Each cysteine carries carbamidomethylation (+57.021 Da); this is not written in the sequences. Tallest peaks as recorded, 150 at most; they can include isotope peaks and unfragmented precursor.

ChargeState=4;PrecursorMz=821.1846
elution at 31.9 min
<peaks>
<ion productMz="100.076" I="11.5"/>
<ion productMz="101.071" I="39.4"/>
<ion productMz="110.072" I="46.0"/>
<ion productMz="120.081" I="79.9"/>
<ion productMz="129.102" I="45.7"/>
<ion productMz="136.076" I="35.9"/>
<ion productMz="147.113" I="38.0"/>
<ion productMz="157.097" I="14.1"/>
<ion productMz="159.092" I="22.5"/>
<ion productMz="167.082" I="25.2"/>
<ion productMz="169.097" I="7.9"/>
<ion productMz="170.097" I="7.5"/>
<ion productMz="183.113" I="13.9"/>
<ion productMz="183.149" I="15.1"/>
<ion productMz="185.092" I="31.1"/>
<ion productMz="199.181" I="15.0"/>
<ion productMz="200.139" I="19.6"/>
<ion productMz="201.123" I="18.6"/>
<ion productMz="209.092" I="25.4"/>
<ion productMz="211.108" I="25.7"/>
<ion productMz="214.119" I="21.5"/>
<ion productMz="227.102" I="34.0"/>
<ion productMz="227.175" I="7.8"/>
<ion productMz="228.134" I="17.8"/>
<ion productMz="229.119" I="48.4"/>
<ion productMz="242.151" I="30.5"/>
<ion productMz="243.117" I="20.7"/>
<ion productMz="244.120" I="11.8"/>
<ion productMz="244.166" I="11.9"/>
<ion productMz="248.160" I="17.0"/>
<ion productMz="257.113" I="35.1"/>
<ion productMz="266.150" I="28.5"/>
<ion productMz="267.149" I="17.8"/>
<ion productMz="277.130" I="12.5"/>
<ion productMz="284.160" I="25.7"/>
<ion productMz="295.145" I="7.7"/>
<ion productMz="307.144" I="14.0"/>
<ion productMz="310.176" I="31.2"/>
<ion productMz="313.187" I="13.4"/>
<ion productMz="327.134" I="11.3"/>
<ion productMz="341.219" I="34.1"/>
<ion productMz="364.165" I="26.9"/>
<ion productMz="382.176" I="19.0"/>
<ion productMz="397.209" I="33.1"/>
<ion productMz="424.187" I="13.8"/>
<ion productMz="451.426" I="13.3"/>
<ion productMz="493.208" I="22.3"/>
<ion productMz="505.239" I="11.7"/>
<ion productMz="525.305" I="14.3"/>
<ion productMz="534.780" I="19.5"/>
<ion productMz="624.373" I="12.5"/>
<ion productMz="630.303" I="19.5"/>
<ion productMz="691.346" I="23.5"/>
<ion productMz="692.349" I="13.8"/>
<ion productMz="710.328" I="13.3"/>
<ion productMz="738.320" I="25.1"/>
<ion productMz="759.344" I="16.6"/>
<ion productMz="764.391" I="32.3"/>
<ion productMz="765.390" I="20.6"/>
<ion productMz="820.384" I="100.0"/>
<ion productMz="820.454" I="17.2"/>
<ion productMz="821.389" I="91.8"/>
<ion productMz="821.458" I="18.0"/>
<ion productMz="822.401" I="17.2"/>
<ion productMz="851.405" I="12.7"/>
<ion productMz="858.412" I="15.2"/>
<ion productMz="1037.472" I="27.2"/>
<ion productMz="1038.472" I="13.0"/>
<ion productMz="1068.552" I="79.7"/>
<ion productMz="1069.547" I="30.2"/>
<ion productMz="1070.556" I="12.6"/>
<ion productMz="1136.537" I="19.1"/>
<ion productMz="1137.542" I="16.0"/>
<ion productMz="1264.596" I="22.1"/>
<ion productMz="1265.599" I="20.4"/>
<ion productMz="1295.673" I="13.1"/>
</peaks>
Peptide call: [Delta:H(2)C(2)]-ETWTGHIGEVQPSVLQVVNLPIVEHSVCK (prob. 30%) or another sequence or form (prob. 70%)
Fragment matches: y1 = 147.113, y2 = 307.144, y5 = 630.303, y6 = 759.344, y7 = 858.412, y9 = 1068.552, y9²⁺ = 534.780, y11 = 1295.673, b2 = 257.113, b6 = 738.320, b7 = 851.405, b9 = 1037.472, b10 = 1136.537, b11 = 1264.596, y1-H2O = 129.102, a2 = 229.119, a6 = 710.328, PSV-H2O internal = 266.150, PSV internal = 284.160, VVN internal = 313.187, VLQ internal = 341.219, PSVLQ internal = 525.305, PSVLQV internal = 624.373, imm. Q = 101.071, imm. H = 110.072, imm. W = 159.092, b9 M+1 = 1038.472, y9 M+1 = 1069.547, y9 M+2 = 1070.556, b10 M+1 = 1137.542, b11 M+1 = 1265.599

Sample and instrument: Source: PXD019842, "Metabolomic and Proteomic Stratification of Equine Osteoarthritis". The origin of the sample is Equus caballus. Sample details: material: synovial fluid; extract: ProteoMiner depleted. Digestion enzyme: trypsin. Data acquired on Q Exactive.